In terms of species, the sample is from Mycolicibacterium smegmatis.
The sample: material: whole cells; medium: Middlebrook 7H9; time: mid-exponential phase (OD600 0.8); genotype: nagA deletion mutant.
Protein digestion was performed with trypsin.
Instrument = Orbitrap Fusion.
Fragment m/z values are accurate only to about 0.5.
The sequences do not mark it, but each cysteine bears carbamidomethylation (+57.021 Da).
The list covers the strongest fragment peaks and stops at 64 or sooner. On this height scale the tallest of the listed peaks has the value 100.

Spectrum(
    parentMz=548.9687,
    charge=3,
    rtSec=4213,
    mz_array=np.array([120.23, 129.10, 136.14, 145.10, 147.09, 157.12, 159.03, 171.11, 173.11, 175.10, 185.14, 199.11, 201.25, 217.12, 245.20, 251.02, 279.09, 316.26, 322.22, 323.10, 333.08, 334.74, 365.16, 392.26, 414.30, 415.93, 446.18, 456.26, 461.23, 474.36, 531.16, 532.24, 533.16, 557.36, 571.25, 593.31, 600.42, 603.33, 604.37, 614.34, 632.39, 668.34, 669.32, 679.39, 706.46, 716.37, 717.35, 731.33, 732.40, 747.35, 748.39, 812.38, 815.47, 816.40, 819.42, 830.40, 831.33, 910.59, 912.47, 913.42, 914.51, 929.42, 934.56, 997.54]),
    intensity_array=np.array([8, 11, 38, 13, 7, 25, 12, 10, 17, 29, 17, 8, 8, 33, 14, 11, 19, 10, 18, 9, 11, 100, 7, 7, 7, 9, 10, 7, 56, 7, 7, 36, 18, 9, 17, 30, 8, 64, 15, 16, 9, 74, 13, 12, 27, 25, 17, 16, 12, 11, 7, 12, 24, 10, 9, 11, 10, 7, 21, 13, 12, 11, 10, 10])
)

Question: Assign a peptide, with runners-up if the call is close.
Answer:
* TASTEAAVVVLAAGAGTR (confidence 99%)

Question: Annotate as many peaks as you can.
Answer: 175.10 [y1] | 333.08 [y3] | 461.23 [y5] | 532.24 [y6] | 603.33 [y7] | 716.37 [y8] | 815.47 [y9] | 173.11 [b2] | 632.39 [b7] | 731.33 [b8] | 830.40 [b9] | 415.93 [b9^2] | 929.42 [b10] | 557.36 [b12^2] | 593.31 [b13^2] | 157.12 [y1-H2O] | 614.34 [b7-H2O] | 812.38 [b9-H2O] | 456.26 [b10-H2O^2] | 145.10 [a2] | 604.37 [y7+i] | 816.40 [y9+i]